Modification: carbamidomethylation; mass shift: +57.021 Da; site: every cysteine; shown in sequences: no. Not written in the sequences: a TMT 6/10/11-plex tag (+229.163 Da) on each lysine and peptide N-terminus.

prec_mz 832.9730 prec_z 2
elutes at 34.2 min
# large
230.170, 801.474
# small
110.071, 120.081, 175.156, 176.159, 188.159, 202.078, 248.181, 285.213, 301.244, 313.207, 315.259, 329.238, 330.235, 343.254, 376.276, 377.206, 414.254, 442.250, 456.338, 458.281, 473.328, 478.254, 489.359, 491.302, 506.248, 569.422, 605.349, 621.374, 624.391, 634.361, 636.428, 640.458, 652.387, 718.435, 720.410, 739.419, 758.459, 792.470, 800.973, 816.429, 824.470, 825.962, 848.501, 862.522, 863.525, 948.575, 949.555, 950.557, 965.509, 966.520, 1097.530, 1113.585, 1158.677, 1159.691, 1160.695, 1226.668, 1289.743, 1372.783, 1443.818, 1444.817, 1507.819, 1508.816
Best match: M[Oxidation]EPISPEFIK - probable
Mods: oxidation on M1; Calculated monoisotopic mass: 1663.9261 Da; Precursor mass error: +3.2 ppm; Share of listed intensity explained: 31%; Bonds covered: 7 of 9; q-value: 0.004; Observed mass: 1663.931 Da
Ions assigned: whole tag at 230.17, y1 at 376.28, p-CH4SO++ at 800.97, b2-CH4SO at 442.25, y5 at 862.52, y8 at 1159.69, y6 isotope at 950.56, b2 at 506.25, y6 at 949.56, y3 at 636.43, b5-CH4SO at 739.42, y2 at 489.36, b1 at 377.21, b4-CH4SO at 652.39, b7-CH4SO isotope at 966.52, b7-CH4SO at 965.51, immonium F at 120.08, a2 at 478.25

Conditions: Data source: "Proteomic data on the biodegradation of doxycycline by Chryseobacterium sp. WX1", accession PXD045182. Species: Chryseobacterium sp. P567. Sample conditions: strain: WX1; material: cells; time: 24 h; medium: doxycycline degradation medium. The peptides come from proteins digested with trypsin. The measurements used Orbitrap Exploris 480 as the mass spectrometer and HCD for fragmentation.